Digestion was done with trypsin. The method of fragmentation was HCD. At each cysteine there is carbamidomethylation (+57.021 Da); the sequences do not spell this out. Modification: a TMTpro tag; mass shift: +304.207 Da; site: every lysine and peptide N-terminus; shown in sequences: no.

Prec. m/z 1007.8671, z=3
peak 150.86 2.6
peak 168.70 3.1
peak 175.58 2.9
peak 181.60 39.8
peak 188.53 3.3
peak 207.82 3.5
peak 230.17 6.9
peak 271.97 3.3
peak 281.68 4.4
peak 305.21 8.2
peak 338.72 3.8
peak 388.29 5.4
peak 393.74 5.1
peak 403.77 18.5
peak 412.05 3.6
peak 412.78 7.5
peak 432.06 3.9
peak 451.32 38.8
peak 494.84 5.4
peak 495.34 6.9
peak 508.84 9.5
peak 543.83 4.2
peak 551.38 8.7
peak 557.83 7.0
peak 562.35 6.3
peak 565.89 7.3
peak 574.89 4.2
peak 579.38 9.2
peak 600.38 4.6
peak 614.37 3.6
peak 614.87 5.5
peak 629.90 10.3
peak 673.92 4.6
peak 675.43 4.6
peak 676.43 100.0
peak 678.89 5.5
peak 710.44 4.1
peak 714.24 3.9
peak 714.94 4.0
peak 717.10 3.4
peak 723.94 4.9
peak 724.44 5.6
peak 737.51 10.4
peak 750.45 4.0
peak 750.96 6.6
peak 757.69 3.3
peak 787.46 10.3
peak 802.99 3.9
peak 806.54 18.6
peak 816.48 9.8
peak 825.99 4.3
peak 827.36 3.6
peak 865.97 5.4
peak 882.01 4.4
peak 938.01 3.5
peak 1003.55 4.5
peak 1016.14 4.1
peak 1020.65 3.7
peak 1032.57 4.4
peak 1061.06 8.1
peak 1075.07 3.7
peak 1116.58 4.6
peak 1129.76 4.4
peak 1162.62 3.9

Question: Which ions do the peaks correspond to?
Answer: y1+ +K = 451.32, y2+ +Q = 579.38, y3+ +P = 676.43, y3++ = 338.72, y6+ +NNQ = 1032.57, b1+ +K = 737.51, b4++ +S(+79.97)PL = 557.83, b5++ +I = 614.37, b6++ +E = 678.89, y2-NH3+ = 562.35, y2-NH3++ = 281.68, y4-NH3+ = 787.46, b2-H3PO4+ = 806.54, b2-H3PO4++ = 403.77, b4-H3PO4++ = 508.84, b5-H3PO4+ = 1129.76, b6-H3PO4++ = 629.90, b8-H3PO4++ = 723.94, b10-H3PO4++ = 816.48, b11-H3PO4++ = 882.01, b13-H3PO4++ = 1003.55, whole tag = 305.21, b8-H3PO4++ iso1 = 724.44

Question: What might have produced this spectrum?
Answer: KS(+79.97)PLIESTANMENNQPQK
Conf.: near certain

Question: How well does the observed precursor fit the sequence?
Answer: Computed m/z 1007.8681, giving -1.0 ppm error.

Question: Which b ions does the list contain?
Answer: b1, b4, b5 and b6.

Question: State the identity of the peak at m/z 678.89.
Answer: That peak, m/z 678.89, is b6++: the first 6 residues (KSPLIE), charge 2+.

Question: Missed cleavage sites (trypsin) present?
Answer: Missed after K1; count 1.